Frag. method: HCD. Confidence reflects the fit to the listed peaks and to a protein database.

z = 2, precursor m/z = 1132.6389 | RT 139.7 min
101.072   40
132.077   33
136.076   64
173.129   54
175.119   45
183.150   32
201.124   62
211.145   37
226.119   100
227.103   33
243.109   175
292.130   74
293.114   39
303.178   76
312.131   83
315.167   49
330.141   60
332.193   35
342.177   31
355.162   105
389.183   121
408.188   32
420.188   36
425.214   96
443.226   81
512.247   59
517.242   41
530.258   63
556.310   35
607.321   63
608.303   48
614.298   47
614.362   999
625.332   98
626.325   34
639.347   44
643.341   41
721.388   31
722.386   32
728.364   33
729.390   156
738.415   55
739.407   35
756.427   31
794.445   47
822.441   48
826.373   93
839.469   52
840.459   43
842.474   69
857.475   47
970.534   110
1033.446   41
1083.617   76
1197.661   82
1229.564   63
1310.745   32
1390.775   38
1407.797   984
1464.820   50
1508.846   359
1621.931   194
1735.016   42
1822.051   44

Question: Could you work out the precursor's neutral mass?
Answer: Applying (m/z − 1.00728) × 2 yields 2263.263 Da.

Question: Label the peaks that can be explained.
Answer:
mz,ion
175.119,y1 +R
303.178,y2 +Q
614.362,y5 +PTI
729.390,y6 +D
842.474,y7 +I
970.534,y8 +Q
1083.617,y9 +L
1197.661,y10 +N
1310.745,y11 +L
1407.797,y12 +P
1508.846,y13 +T
1621.931,y14 +L
1735.016,y15 +L
1822.051,y16 +S
201.124,b2 +TV
315.167,b3 +N
443.226,b4 +Q
530.258,b5 +S
643.341,b6 +L
756.427,b7 +L
857.475,b8 +T
1390.775,y12-NH3
425.214,b4-H2O
512.247,b5-H2O
625.332,b6-H2O
738.415,b7-H2O
739.407,b7-NH3
839.469,b8-H2O
173.129,a2
183.150,int(PL-CO)
211.145,int(PL)
243.109,int(NQ)
312.131,int(NQS-H2O)
330.141,int(NQS)
342.177,int(VNQ)
101.072,imm Q

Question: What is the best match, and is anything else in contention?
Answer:
1) TVNQSLLTPLNLQIDPTIQR	secure, 99%

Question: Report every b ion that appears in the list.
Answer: b2, b3, b4, b5, b6, b7 and b8.

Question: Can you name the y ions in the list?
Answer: y1, y2, y5, y6, y7, y8, y9, y10, y11, y12, y13, y14, y15 and y16.

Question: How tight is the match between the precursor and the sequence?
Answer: Calculated m/z 1132.6341 implies an error of +4.3 ppm.